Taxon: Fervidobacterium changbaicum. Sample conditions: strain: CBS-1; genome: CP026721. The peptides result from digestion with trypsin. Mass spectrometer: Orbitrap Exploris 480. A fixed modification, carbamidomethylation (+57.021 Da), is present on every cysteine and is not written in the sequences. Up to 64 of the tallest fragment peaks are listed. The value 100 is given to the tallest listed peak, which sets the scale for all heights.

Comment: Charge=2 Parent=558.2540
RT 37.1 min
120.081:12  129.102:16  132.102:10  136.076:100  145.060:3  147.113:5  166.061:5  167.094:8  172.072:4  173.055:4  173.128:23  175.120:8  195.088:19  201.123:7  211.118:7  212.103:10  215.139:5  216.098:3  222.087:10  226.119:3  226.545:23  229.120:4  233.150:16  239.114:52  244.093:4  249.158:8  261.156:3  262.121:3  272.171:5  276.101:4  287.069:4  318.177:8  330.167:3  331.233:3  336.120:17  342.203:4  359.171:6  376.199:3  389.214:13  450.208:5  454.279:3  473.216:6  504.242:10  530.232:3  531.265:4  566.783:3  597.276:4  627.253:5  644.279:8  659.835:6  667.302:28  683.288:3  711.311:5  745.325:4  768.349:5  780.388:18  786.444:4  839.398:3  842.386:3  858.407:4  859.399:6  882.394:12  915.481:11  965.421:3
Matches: {"DGYIYDAGNK": 0.99}
Formula: C49H70N12O18
Monoisotopic mass: 1114.4931 Da
Mass error: +0.3 ppm
Share of listed intensity explained: 37%
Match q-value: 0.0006
Protein match: Transcription repressor NadR (CBS1_01435, A0AAE5X9Q0)
Precursor neutral mass: 1114.493 Da
Fragment matches:
120.081:12(?)  129.102:16(y1-H2O)  132.102:10(?)  136.076:100(imm. Y)  145.060:3(a2)  147.113:5(y1)  166.061:5(?)  167.094:8(?)  172.072:4(?)  173.055:4(b2)  173.128:23(?)  175.120:8(?)  195.088:19(?)  201.123:7(?)  211.118:7(?)  212.103:10(?)  215.139:5(?)  216.098:3(?)  222.087:10(?)  226.119:3(?)  226.545:23(?)  229.120:4(?)  233.150:16(?)  239.114:52(?)  244.093:4(internal DAG)  249.158:8(?)  261.156:3(y2)  262.121:3(?)  272.171:5(?)  276.101:4(?)  287.069:4(?)  318.177:8(y3)  330.167:3(?)  331.233:3(?)  336.120:17(b3)  342.203:4(?)  359.171:6(?)  376.199:3(?)  389.214:13(y4)  450.208:5(?)  454.279:3(?)  473.216:6(?)  504.242:10(y5)  530.232:3(?)  531.265:4(?)  566.783:3(?)  597.276:4(?)  627.253:5(?)  644.279:8(?)  659.835:6(?)  667.302:28(y6)  683.288:3(?)  711.311:5(?)  745.325:4(?)  768.349:5(?)  780.388:18(y7)  786.444:4(?)  839.398:3(?)  842.386:3(?)  858.407:4(?)  859.399:6(?)  882.394:12(?)  915.481:11(?)  965.421:3(?)